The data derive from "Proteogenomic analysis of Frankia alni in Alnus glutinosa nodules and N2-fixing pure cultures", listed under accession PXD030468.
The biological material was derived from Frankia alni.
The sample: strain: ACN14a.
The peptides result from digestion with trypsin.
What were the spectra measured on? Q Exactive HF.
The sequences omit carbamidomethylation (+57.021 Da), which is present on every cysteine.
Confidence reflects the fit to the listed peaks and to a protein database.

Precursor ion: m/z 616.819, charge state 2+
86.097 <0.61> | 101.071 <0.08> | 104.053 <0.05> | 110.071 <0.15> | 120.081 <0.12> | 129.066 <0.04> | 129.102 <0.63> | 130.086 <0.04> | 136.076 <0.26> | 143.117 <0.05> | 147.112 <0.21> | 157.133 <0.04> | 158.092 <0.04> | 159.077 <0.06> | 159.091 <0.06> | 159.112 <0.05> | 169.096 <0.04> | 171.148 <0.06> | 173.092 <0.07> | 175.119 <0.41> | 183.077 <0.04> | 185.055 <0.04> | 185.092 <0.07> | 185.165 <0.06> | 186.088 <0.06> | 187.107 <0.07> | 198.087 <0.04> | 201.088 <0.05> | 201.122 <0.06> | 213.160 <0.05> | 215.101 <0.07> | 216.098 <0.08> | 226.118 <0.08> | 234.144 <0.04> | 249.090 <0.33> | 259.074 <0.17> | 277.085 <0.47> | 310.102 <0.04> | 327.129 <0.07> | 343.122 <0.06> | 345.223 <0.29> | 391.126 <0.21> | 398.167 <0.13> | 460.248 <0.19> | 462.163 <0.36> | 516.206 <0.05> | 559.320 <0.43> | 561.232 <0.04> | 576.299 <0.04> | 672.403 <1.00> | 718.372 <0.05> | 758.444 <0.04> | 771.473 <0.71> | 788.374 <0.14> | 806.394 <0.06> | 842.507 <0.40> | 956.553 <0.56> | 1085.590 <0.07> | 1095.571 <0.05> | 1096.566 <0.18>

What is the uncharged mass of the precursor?
It is 1231.623 Da, since (m/z − 1.00728) × 2 gives that value.

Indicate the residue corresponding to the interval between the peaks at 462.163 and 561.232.
Observed 99.069, residue mass 99.068, matched to valine (V).

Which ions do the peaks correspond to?
- 86.097: immonium L/I
- 104.053: immonium M
- 158.092: y1-NH3
- 175.119: y1
- 185.165: int. VI-CO
- 186.088: int. NA
- 187.107: int. VD-CO
- 213.160: int. VI
- 215.101: int. VD
- 249.090: a2
- 259.074: b2-H2O
- 277.085: b2
- 327.129: b3-CH4SO
- 345.223: y3
- 391.126: b3
- 398.167: b4-CH4SO
- 460.248: y4
- 462.163: b4
- 559.320: y5
- 561.232: b5
- 672.403: y6
- 771.473: y7
- 842.507: y8
- 956.553: y9
- 1085.590: y10

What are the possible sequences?
M[+15.9949]ENAVIVDAVR (0.99)

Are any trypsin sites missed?
None present.

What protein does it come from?
3-ketoacyl-CoA thiolase (Thiolase I, acetyl-CoA transferase) (fadA, Q0RG14), residues 1 to 11.